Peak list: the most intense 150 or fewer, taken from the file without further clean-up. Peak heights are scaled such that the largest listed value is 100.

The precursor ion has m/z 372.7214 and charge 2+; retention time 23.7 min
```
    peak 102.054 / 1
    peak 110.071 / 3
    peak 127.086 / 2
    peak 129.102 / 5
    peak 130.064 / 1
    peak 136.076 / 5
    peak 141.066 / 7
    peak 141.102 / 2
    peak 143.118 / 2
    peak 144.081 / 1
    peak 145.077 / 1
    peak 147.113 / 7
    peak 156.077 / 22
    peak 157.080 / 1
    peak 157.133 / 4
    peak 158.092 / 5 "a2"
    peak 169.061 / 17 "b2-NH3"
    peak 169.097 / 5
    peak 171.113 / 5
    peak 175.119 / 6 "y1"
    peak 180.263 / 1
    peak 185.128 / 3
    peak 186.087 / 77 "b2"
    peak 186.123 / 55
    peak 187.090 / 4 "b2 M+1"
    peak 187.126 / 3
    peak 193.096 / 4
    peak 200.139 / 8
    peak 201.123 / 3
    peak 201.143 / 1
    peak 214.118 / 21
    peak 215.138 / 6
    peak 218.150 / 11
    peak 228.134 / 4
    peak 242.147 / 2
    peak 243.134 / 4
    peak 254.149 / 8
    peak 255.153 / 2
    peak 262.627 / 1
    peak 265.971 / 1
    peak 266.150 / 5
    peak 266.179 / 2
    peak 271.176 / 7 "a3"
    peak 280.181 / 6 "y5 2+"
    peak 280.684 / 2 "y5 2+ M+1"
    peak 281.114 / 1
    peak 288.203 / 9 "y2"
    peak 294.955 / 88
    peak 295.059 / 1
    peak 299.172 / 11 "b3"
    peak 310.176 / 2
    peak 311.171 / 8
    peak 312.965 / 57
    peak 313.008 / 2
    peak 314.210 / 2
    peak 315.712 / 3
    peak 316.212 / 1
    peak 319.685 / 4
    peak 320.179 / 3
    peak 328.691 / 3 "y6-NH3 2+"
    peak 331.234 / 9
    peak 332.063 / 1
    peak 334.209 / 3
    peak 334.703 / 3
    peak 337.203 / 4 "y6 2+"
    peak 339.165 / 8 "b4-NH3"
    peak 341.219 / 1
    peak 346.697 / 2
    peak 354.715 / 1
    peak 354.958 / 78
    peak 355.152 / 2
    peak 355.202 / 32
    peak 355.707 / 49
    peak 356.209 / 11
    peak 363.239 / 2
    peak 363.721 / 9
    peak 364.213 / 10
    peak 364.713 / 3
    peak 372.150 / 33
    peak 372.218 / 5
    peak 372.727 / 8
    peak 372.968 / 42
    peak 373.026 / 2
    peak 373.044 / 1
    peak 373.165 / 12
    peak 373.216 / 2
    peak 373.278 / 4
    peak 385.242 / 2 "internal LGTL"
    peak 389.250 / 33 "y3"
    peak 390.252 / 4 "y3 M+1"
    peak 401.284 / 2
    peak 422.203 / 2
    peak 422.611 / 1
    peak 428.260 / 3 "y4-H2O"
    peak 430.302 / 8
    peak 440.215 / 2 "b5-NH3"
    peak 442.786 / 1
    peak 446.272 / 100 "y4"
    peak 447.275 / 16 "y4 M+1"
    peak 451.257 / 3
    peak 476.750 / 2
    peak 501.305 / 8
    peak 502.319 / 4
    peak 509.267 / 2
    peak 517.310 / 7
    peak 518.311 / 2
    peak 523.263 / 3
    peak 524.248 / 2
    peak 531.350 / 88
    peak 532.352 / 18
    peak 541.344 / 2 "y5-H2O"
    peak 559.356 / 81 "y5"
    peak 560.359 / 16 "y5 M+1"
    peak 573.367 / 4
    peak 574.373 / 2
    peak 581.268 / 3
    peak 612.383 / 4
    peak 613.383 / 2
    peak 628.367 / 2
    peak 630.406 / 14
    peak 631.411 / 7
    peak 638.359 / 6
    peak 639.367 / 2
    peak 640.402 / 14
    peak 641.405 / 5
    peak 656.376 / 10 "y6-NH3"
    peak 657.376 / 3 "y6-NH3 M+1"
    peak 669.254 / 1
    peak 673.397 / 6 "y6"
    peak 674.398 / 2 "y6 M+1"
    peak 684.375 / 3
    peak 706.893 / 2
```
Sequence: ANLGTLR (high, 99%)
Modifications: none | Error: -1.0 ppm | Share of listed intensity explained: 32% | Backbone bonds with an ion: 6 of 6 | Order not shown by the fragments: none

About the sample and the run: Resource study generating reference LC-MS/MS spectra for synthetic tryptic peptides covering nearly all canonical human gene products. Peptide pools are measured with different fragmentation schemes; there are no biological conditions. The sample: run type: standard. The fragmentation method was HCD. The peptides are synthetic standards.